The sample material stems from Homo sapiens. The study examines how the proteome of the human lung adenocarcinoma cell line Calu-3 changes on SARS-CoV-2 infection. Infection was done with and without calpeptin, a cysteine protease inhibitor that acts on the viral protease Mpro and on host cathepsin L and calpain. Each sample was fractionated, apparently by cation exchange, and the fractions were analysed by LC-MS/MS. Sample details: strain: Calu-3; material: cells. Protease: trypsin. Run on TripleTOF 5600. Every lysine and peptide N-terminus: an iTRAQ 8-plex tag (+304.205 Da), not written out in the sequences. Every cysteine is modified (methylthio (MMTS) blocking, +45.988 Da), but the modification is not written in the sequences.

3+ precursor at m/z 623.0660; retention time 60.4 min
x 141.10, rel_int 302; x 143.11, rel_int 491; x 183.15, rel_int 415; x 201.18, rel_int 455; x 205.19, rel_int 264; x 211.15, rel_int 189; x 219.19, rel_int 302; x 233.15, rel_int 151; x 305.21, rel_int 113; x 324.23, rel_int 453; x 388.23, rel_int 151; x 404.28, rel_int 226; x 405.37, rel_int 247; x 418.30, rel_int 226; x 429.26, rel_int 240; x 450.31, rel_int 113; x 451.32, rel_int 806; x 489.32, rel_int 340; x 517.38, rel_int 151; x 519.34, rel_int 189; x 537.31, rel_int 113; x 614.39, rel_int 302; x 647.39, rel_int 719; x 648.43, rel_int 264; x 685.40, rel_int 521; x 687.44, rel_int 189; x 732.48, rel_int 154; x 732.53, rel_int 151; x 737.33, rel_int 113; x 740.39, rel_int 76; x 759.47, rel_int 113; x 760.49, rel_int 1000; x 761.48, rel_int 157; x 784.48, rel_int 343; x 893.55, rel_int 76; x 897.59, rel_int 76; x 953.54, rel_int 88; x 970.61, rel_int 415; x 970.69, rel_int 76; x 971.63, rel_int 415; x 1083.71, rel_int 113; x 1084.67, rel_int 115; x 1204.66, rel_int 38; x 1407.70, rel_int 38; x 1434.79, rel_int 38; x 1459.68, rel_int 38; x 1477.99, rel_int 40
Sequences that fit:
#1 TLAGLPLLVAYK	98%
Formula: C75[13C]14H151N19[15N]2O21 | Error: -2.3 ppm | Backbone bonds with an ion: 7 of 11 | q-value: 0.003 | Taxon: Homo sapiens | Stretches of unproven order: T1-L2, A3-G4, P6-L7, V9-A10
Peak identities: b5 at 760.49; y1 at 451.32; b4 at 647.39; int(LPL) at 324.23; b7 at 970.61; y4 at 784.48; y2 at 614.39; b2 at 519.34; tag ion at 305.21; b8 at 1083.71